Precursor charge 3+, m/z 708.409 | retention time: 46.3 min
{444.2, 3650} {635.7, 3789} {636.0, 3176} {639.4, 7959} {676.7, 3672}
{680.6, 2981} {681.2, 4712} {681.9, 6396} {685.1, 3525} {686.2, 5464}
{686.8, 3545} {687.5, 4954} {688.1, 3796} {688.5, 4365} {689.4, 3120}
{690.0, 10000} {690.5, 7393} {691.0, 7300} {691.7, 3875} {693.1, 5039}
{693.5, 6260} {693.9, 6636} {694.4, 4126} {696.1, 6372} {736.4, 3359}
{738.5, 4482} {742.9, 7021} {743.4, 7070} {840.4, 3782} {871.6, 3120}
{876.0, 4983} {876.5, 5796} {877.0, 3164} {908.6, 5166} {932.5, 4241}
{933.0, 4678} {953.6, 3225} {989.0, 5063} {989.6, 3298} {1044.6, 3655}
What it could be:
1. FAPPLIVTAQDVDQALAILK (0.90)
Mods: none
Elemental formula: C99H163N23O28
Calculated monoisotopic mass: 2122.2038 Da
Explained intensity: 26%
Protein match: Acetylornithine aminotransferase (argD, P59315)
Residues: 403-422
Protein's organism: Bifidobacterium longum
Order taken from the database: F1-I6, T8-V12, D13-L16, L19-K20
Assigned peaks: 444.2 -> y4 | 639.4 -> b6 | 693.9 -> y13(2+) | 738.5 -> b7 | 742.9 -> y14(2+) | 840.4 -> b16(2+) | 871.6 -> y8 | 876.0 -> b17(2+) | 932.5 -> b18(2+) | 989.0 -> b19(2+) or y19(2+)

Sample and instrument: The study's record names Bifidobacterium longum subsp. infantis and Bifidobacterium longum subsp. infantis ATCC 15697 = JCM 1222 = DSM 20088. Experimental condition: strain: ATCC 15697 (UMA 272); material: cells; medium: modified MRS with L-cysteine 0.03% only; time: mid-exponential phase. Protease for the digest: trypsin. The instrument in this experiment was Orbitrap Fusion. Expect fragment mass errors of up to 0.5 m/z.